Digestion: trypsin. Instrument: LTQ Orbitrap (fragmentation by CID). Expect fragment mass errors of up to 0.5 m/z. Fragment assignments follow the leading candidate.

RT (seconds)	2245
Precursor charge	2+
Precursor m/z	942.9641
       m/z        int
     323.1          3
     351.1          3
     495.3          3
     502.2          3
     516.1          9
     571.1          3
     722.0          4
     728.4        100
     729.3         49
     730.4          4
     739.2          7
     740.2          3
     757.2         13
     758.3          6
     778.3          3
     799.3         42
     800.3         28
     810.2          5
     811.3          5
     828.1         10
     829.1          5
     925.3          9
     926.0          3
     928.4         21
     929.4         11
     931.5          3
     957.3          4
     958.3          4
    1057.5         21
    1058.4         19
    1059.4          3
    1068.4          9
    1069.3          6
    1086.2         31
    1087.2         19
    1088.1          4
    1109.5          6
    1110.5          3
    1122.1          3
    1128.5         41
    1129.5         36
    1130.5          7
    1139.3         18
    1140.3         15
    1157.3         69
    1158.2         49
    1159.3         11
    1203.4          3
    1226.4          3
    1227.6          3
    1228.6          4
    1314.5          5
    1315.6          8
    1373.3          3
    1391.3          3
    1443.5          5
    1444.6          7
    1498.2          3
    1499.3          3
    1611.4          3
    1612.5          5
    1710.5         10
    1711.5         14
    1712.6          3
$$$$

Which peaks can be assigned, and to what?
502.2 (y4); 728.4 (y6 +PE); 799.3 (y7 +A); 928.4 (y8 +E); 1057.5 (y9 +E); 1128.5 (y10 +A); 1227.6 (y11 +V); 1314.5 (y12 +S); 1443.5 (y13 +E); 571.1 (b6); 757.2 (b8 +SV); 828.1 (b9 +A); 957.3 (b10 +E); 1086.2 (b11 +E); 1157.3 (b12 +A); 1611.4 (b16); 1710.5 (b17 +V); 739.2 (b8-H2O); 810.2 (b9-H2O); 1068.4 (b11-H2O); 1139.3 (b12-H2O); 1226.4 (a13); 729.3 (y6 M+1); 740.2 (b8-H2O M+1); 758.3 (b8 M+1); 800.3 (y7 M+1); 829.1 (b9 M+1); 929.4 (y8 M+1); 1069.3 (b11-H2O M+1); 1087.2 (b11 M+1); 1129.5 (y10 M+1); 1140.3 (b12-H2O M+1); 1158.2 (b12 M+1)

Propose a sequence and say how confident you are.
* GGVDIESVAEEAPEDIVR (prob. 99%)

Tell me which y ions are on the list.
y4, y6, y7, y8, y9, y10, y11, y12 and y13.

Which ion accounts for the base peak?
Ion y6 is the peak at m/z 728.4: the last 6 residues (PEDIVR), charge 1+.

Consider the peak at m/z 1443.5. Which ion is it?
The peak at m/z 1443.5 belongs to y13, i.e. the last 13 residues (ESVAEEAPEDIVR), charge 1+.